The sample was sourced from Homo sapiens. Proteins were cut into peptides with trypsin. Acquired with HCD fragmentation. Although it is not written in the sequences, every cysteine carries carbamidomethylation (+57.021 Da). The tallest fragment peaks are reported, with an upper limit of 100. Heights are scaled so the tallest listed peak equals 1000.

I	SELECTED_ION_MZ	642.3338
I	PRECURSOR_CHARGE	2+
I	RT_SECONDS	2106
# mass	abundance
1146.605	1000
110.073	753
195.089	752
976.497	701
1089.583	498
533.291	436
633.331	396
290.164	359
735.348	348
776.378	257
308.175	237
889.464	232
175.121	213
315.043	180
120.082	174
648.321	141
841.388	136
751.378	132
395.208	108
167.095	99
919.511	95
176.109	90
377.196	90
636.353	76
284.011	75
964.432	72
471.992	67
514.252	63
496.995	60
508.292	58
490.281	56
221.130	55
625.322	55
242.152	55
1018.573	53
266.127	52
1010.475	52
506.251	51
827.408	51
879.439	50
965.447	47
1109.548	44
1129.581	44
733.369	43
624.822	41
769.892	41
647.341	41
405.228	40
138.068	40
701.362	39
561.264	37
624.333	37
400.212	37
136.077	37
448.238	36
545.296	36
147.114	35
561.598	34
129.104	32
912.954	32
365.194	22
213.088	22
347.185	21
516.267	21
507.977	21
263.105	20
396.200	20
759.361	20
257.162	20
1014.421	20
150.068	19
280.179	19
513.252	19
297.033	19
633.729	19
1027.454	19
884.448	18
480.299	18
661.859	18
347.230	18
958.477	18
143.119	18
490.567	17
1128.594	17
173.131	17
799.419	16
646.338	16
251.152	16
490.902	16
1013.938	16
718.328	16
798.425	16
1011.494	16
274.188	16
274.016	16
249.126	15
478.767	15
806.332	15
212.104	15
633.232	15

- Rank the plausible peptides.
  HGLSLQDQMVR - 99%

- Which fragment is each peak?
  110.073 → immonium H
167.095 → a2
175.121 → y1
195.089 → b2
242.152 → LQ internal
257.162 → y2-NH3
274.188 → y2
280.179 → a3
290.164 → b3-H2O
308.175 → b3
377.196 → b4-H2O
395.208 → b4
405.228 → y3
480.299 → a5
490.281 → b5-H2O
508.292 → b5
516.267 → y4-NH3
533.291 → y4
545.296 → y9 2+
633.331 → parent-H2O 2+
636.353 → b6
648.321 → y5
733.369 → b7-H2O
751.378 → b7
776.378 → y6
879.439 → b8
889.464 → y7
976.497 → y8
1010.475 → b9
1089.583 → y9
1109.548 → b10
1128.594 → y10-H2O
1129.581 → y10-NH3
1146.605 → y10

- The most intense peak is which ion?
  m/z 1146.605 is labelled y10, which refers to the last 10 residues (GLSLQDQMVR), charge 1+.